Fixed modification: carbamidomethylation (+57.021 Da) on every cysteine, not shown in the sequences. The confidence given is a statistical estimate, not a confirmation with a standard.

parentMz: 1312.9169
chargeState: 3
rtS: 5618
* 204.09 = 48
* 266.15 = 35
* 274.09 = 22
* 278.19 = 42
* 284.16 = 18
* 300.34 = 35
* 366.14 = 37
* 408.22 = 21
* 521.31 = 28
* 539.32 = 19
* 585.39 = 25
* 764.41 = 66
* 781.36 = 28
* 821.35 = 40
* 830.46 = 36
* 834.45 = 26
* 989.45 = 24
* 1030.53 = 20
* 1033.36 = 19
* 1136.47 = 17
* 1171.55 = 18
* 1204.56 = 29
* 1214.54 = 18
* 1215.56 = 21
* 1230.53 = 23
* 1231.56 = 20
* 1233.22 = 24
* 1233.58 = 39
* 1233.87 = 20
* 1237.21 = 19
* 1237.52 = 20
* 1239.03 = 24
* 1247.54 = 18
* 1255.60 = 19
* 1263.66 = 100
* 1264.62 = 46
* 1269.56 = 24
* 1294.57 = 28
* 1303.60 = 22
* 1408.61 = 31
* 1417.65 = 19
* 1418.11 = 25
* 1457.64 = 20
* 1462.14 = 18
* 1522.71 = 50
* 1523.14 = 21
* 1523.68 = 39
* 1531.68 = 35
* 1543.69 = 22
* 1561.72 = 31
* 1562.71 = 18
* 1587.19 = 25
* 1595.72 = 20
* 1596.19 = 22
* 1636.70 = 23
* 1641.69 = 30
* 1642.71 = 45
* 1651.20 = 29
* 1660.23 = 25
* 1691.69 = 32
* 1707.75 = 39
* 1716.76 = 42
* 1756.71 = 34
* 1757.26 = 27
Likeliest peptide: AAS[+79.9663]PVLQEDIDIEGVQSEGQDNGAEDSGDTEDELR[+6.0201]R[+6.0201]
ID confidence: very low, 25%
Competing matches: AASPVLQEDIDIEGVQS[+79.9663]EGQDNGAEDSGDTEDELR[+6.0201]R[+6.0201] (very low, 20%); AASPVLQEDIDIEGVQSEGQDNGAEDS[+79.9663]GDTEDELR[+6.0201]R[+6.0201] (very low, 10%); AASPVLQEDIDIEGVQSEGQDNGAEDSGDT[+79.9663]EDELR[+6.0201]R[+6.0201] (very low, 5%)
Same sequence; the site is what is uncertain.
Annotation for the leading candidate:
b5-H3PO4 408.22
b6-H3PO4 521.31
y4 585.39
y14++ 781.36
y24-NH3++ 1294.57
y26-NH3++ 1408.61
y14-H2O 1543.69
y14 1561.72
y29-NH3++ 1587.19
y29++ 1595.72
y30-NH3++ 1651.20
y31-NH3++ 1707.75
y32-NH3++ 1757.26

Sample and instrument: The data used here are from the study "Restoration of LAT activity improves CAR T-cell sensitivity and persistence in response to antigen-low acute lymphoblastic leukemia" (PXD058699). Sample species: Homo sapiens. Proteins were cut into peptides with trypsin. Fragmentation was carried out by HCD, with Q Exactive HF-X as the instrument.